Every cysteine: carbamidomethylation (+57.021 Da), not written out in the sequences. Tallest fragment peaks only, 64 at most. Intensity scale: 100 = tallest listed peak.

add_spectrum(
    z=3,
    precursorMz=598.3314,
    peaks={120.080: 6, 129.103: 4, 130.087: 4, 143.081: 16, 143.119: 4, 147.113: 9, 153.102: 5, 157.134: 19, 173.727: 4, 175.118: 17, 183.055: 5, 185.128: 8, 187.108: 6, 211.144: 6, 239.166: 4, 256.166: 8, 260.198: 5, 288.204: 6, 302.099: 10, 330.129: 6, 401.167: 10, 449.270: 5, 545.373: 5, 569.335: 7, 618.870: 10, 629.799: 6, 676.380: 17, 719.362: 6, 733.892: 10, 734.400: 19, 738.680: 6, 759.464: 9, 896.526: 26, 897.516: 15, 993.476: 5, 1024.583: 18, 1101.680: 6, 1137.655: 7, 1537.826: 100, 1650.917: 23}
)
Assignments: 147.113 y1 | 260.198 y2 | 545.373 y5 | 759.464 y7 | 896.526 y8 | 1024.583 y9 | 1137.655 y10 | 569.335 y10++ | 618.870 y11++ | 676.380 y12++ | 733.892 y13++ | 1537.826 y14 | 1650.917 y15 | 143.081 b2 | 256.166 b3 | 129.103 y1-H2O | 130.087 y1-NH3 | 157.134 internal AI-CO | 185.128 internal AI | 302.099 internal ADD | 330.129 internal DDV | 401.167 internal ADDV
ID: AAIADDVIQHDVLTAIK (confidence 99%)
Precursor neutral mass: 1791.972 Da; Specificity: one end was not made by the enzyme

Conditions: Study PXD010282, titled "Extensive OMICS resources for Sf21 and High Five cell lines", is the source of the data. The study covers Spodoptera frugiperda and Trichoplusia ni. The sample: strain: High Five; material: cells; extract: tryptic peptides, high pH reversed-phase prefractionated; method: MaxQuant Andromeda peak list, HCD FTMS. Enzyme used for proteolysis: trypsin. Fragment m/z values are singly charged equivalents where a charge could be assigned, and as recorded otherwise.